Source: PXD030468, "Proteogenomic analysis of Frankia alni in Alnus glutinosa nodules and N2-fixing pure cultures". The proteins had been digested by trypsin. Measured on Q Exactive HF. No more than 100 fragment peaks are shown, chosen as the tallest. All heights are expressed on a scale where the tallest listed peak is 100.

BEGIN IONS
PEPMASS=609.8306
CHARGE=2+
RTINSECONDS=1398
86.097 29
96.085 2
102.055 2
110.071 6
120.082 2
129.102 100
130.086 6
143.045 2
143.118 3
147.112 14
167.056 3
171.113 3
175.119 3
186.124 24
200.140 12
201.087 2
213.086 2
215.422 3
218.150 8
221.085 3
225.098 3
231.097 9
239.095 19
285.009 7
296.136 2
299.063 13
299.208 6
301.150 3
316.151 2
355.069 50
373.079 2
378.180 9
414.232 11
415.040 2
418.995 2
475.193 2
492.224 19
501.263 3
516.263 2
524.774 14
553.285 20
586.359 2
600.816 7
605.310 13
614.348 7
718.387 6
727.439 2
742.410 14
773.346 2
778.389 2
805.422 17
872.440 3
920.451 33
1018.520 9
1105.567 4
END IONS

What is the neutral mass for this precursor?
1217.647 Da, calculated as (m/z − 1.00728) × 2.

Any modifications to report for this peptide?
Yes. To report: carbamidomethylation on C9.

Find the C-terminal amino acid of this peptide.
Lysine, K.

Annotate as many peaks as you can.
y1-H2O 129.102, y8 920.451, imm(L/I) 86.097, int. GK 186.124, y10(2+) 553.285, y4 492.224, y7 805.422, y9(2+) 524.774, y1 147.112, y5 605.310, y2-H2O 200.140, b4 414.232, y3 378.180, y2 218.150, precursor-H2O(2+) 600.816, b6 614.348, b3 299.208, y1-NH3 130.086, y6 718.387, y10 1105.567, b5 501.263, int. GKD 301.150, a2 143.118, b2 171.113, y4-NH3 475.193, b7 727.439, y9-NH3(2+) 516.263, a6 586.359, int. DSL 316.151

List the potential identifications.
LGKDSLINC[+57.0215]AK (almost certain, 99%)

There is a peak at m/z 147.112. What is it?
The ion y1 gives the peak at m/z 147.112; it corresponds to the last residue (K), charge 1+.

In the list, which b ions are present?
b2, b3, b4, b5, b6 and b7.

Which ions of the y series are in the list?
y1, y2, y3, y4, y5, y6, y7, y8, y9 and y10.